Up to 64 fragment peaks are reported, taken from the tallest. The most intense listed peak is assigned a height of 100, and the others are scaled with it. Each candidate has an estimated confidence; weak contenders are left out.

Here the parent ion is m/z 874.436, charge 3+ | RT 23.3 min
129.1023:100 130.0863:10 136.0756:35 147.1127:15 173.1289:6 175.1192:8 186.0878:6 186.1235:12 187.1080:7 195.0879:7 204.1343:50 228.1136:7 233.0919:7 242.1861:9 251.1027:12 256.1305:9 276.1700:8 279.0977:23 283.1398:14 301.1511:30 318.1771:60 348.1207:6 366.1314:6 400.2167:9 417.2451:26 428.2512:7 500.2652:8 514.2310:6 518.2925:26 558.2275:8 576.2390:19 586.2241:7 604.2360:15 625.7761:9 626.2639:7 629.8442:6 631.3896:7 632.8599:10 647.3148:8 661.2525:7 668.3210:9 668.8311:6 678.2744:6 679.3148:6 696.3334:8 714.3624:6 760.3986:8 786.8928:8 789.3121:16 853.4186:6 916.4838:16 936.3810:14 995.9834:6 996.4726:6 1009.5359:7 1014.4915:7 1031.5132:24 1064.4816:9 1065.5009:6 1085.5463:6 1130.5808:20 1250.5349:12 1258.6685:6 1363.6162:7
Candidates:
* YDSTHGQFKGEIKVDGNNLTVNGK - 99%
PTMs: none
Molecular formula: C113H177N33O39
Calculated monoisotopic mass: 2620.2881 Da
Bonds covered: 17 of 23
Matched peaks: 129.1023 -> y1-18, 318.1771 -> y3, 204.1343 -> y2, 136.0756 -> Y immonium, 301.1511 -> y3-17, 518.2925 -> y5, 417.2451 -> y4, 1031.5132 -> y10, 279.0977 -> b2, 1130.5808 -> y11, 576.2390 -> a5, 916.4838 -> y9, 789.3121 -> b7, 147.1127 -> y1, 604.2360 -> b5, 936.3810 -> b8, 186.1235 -> y2-18, 1250.5349 -> b11, 251.1027 -> a2, 130.0863 -> y1-17, 625.7761 -> b11(2+), 400.2167 -> y4-17, 1064.4816 -> b9, 242.1861 -> internal-IK, 276.1700 -> internal-FK, 786.8928 -> b14-18(2+), 1014.4915 -> y10-17, 195.0879 -> internal-HG, 1009.5359 -> y19(2+), 661.2525 -> b6, 586.2241 -> b5-18, 187.1080 -> y2-17, 1363.6162 -> b12, 428.2512 -> internal-KGEI, 1258.6685 -> y12, 186.0878 -> internal-GQ, 853.4186 -> b15(2+), 366.1314 -> b3, 629.8442 -> y12(2+), 348.1207 -> b3-18

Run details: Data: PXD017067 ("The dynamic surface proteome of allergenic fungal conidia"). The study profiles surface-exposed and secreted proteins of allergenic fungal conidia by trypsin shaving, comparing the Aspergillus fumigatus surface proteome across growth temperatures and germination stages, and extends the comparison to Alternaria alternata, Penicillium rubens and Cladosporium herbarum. Live conidia washed in ammonium bicarbonate, shaved with trypsin for 5 min, filtered and dried; secreted proteins purified by C4 SPE and digested. Nano-RSLC C18 reversed-phase, Q Exactive Plus/HF, positive mode, Top10 DDA with HCD. The sample: organism: Alternaria alternata; material: resting conidia. Cleaved with trypsin.